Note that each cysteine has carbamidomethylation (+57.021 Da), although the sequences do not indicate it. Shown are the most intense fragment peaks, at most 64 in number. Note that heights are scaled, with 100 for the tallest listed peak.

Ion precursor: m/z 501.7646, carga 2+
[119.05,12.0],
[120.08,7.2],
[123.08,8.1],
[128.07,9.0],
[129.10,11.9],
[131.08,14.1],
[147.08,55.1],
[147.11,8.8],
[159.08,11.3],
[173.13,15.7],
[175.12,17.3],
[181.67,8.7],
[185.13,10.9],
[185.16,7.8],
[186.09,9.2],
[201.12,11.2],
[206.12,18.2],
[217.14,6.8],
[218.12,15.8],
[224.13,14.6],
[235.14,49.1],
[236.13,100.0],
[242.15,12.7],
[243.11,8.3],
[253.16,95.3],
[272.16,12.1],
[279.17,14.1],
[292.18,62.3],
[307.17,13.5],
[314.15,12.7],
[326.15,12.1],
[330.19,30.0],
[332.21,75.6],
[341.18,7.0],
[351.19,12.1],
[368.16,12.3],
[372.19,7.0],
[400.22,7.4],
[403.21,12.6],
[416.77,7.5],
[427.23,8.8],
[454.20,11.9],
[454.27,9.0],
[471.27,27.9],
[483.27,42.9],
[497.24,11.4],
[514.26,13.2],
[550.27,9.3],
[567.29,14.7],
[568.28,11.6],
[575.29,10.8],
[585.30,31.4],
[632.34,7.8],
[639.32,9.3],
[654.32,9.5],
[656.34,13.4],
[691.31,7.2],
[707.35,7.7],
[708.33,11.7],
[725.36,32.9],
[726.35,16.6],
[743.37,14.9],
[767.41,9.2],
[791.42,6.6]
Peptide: SALQNAASIAG, near certain, 99%
Monoisotopic mass: 1001.5142 Da; Error: +0.5 ppm; Intensity explained: 26%; Backbone bonds with an ion: 8 of 10; Protein: Chaperonin GroEL 2 (groEL2, P9WPE7); Position in protein: 499-509; Observed mass: 1001.515 Da; Peptide ends: one end was not made by the enzyme; Residues whose order the peaks leave open: S1-A2, A10-G11
Peak identities:
[119.05,12.0] = ?,
[120.08,7.2] = ?,
[123.08,8.1] = ?,
[128.07,9.0] = ?,
[129.10,11.9] = ?,
[131.08,14.1] = a_2,
[147.08,55.1] = y_2,
[147.11,8.8] = ?,
[159.08,11.3] = b_2,
[173.13,15.7] = ?,
[175.12,17.3] = ?,
[181.67,8.7] = ?,
[185.13,10.9] = ?,
[185.16,7.8] = ?,
[186.09,9.2] = ?,
[201.12,11.2] = ?,
[206.12,18.2] = ?,
[217.14,6.8] = ?,
[218.12,15.8] = ?,
[224.13,14.6] = ?,
[235.14,49.1] = ?,
[236.13,100.0] = ?,
[242.15,12.7] = y_3-H2O,
[243.11,8.3] = ?,
[253.16,95.3] = ?,
[272.16,12.1] = b_3,
[279.17,14.1] = ?,
[292.18,62.3] = ?,
[307.17,13.5] = ?,
[314.15,12.7] = int QNA,
[326.15,12.1] = ?,
[330.19,30.0] = ?,
[332.21,75.6] = ?,
[341.18,7.0] = ?,
[351.19,12.1] = ?,
[368.16,12.3] = ?,
[372.19,7.0] = ?,
[400.22,7.4] = b_4,
[403.21,12.6] = ?,
[416.77,7.5] = ?,
[427.23,8.8] = int ALQN,
[454.20,11.9] = ?,
[454.27,9.0] = ?,
[471.27,27.9] = ?,
[483.27,42.9] = ?,
[497.24,11.4] = b_5-NH3,
[514.26,13.2] = b_5,
[550.27,9.3] = ?,
[567.29,14.7] = b_6-H2O,
[568.28,11.6] = b_6-NH3,
[575.29,10.8] = ?,
[585.30,31.4] = b_6,
[632.34,7.8] = ?,
[639.32,9.3] = b_7-NH3,
[654.32,9.5] = ?,
[656.34,13.4] = b_7,
[691.31,7.2] = ?,
[707.35,7.7] = ?,
[708.33,11.7] = ?,
[725.36,32.9] = b_8-H2O,
[726.35,16.6] = b_8-NH3,
[743.37,14.9] = b_8,
[767.41,9.2] = ?,
[791.42,6.6] = ?

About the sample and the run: Source species: Mycobacterium tuberculosis H37Rv. Proteins were cut into peptides with trypsin. Instrument | Orbitrap Eclipse.